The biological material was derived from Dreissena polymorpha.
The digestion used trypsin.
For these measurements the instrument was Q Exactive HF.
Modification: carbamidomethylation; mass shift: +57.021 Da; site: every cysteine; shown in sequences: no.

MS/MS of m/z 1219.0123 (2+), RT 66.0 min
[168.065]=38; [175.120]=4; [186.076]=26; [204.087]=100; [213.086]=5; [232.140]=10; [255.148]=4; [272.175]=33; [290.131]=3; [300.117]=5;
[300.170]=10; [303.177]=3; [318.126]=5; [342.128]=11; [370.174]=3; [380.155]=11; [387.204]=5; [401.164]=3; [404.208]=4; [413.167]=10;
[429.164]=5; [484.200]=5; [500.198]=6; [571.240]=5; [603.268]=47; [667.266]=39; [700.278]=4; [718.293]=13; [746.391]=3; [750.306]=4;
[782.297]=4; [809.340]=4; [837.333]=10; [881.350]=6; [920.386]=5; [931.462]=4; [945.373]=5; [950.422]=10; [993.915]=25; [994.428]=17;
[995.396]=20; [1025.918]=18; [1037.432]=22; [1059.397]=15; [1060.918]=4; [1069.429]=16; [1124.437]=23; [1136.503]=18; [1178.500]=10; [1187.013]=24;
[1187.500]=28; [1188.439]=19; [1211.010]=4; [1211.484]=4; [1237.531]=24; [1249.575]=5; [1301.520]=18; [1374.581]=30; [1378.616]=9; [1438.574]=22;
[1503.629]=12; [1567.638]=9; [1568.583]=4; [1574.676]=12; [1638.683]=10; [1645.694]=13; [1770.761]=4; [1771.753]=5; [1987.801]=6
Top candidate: WISPDEAAEHLENYDGCM[Oxidation]AGR - confident
Mods: oxidation on M18; Precursor error: -0.4 ppm; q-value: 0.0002; From protein: phosphoenolpyruvate carboxykinase (GTP) (DPMN_174514, A0A9D4E6I1); Protein's organism: Dreissena polymorpha
Assigned peaks:
y6-CH4SO+: 603.268
y6+: 667.266
a2+: 272.175
y12-CH4SO+: 1374.581
y18-CH4SO++: 993.915
p-CH4SO++: 1187.013
y11-CH4SO+: 1237.531
y10-CH4SO+: 1124.437
y19-CH4SO++: 1037.432
y12+: 1438.574
y9-CH4SO+: 995.396
y10+: 1188.439
b10+: 1136.503
y11+: 1301.520
y18++: 1025.918
b17++: 994.428
y19++: 1069.429
y9+: 1059.397
y15-CH4SO+: 1645.694
y7-CH4SO+: 718.293
y13-CH4SO+: 1503.629
int. PDE: 342.128
y2+: 232.140
b2+: 300.170
y14+: 1638.683
int. PDEA: 413.167
y13+: 1567.638
b12+: 1378.616
b17+: 1987.801
b15+ M+1: 1771.753
int. SPD: 300.117
b11+: 1249.575
int. SPDE: 429.164
y8+: 945.373
b3+: 387.204
b15+: 1770.761
y1+: 175.120
y7+: 782.297
y19-NH3++: 1060.918
y3+: 303.177
int. EAAE: 401.164